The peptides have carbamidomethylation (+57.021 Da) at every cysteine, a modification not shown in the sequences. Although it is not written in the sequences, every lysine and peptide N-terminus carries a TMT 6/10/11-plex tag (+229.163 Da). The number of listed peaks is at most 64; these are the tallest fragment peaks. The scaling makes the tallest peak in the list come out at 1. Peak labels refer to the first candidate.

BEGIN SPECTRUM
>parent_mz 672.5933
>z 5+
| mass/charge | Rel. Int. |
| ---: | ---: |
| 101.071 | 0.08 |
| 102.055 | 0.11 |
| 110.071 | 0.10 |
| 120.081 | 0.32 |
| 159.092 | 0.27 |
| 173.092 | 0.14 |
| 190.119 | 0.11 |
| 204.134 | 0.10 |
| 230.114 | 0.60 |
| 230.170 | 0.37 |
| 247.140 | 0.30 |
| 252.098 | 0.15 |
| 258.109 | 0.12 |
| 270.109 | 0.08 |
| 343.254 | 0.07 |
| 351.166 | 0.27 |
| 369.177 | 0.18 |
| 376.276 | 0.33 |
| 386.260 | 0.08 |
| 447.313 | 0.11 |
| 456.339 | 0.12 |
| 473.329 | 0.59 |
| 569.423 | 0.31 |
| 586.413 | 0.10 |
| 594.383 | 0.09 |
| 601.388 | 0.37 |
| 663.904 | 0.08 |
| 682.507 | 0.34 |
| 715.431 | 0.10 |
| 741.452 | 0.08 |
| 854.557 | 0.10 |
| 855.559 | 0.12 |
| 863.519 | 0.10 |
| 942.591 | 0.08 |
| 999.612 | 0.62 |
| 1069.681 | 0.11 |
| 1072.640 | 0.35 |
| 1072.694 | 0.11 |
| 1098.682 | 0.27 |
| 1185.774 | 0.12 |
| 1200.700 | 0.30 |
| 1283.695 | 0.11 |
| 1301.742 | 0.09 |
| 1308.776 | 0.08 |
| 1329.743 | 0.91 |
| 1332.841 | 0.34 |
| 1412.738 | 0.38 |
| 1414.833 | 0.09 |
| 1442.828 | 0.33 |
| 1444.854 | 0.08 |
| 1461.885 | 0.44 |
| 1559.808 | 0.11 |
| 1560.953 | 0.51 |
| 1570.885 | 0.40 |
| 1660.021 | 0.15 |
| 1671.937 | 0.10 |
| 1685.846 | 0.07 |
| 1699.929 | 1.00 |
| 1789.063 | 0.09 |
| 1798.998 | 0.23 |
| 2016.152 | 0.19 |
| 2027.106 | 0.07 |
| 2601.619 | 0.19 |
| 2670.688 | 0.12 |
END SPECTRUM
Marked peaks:
376.276,y1 +K
601.388,y3 +PQ
715.431,y4 +N
1072.694,y5 +K
1185.774,y6 +L
1332.841,y7 +F
1461.885,y8 +E
1560.953,y9 +V
1660.021,y10 +V
1789.063,y11 +E
386.260,b2 +GV
1072.640,b6
1200.700,b7 +Q
1329.743,b8 +E
1442.828,b9 +L
1570.885,b10 +Q
1699.929,b11 +E
1798.998,b12 +V
2027.106,b14 +VE
1444.854,y8-NH3
1301.742,a8
1414.833,a9
1671.937,a11
230.114,int. QE-CO
258.109,int. QE
101.071,immonium Q
102.055,immonium E
120.081,immonium F
230.170,intact tag
Candidate: GVEEAKQELQEVVEFLKNPQK - very high, 99%
PTMs: only the fixed ones | Molecular formula: C140[13C]16H256N32[15N]4O44 | Theoretical neutral mass: 3357.9319 Da | Matched intensity: 57% | Bonds covered: 15 of 20 | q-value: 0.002 | Taxon: Homo sapiens | Neutral mass: 3357.930 Da

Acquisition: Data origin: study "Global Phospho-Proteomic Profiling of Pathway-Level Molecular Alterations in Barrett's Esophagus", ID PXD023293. Species of origin: Homo sapiens. Sample conditions: material: esophageal biopsy; multiplexed: Barrett's esophagus, paired adjacent normal and non-Barrett's control biopsies. Digested with trypsin. Instrument used: Q Exactive HF-X. Where isotope peaks gave a fragment's charge, it was converted to its singly charged m/z.